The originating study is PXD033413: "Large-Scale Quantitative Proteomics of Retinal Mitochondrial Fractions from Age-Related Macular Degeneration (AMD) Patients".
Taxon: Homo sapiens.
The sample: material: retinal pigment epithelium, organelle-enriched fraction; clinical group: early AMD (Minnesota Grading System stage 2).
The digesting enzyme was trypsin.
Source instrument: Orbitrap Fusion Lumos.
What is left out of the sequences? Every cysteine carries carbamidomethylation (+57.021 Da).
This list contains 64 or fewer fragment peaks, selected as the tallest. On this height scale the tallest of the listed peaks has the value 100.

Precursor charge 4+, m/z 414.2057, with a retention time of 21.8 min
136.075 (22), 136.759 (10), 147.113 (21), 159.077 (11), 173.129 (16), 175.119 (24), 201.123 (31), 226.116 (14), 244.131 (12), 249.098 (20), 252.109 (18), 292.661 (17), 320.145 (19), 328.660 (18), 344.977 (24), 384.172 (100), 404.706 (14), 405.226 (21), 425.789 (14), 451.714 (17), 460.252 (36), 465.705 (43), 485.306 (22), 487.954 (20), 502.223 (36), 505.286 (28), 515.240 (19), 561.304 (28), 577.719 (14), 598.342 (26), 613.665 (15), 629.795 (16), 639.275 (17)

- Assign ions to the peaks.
  - imm(Y), 136.08
- y1, 147.11
- y2-17, 244.13
- b5(2+), 320.15
- b6(2+), 384.17
- b7(2+), 465.71
- b4, 502.22
- b8(2+), 515.24
- b5, 639.28

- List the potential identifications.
  RQGCHQYVIHNNK
P(correct): 99%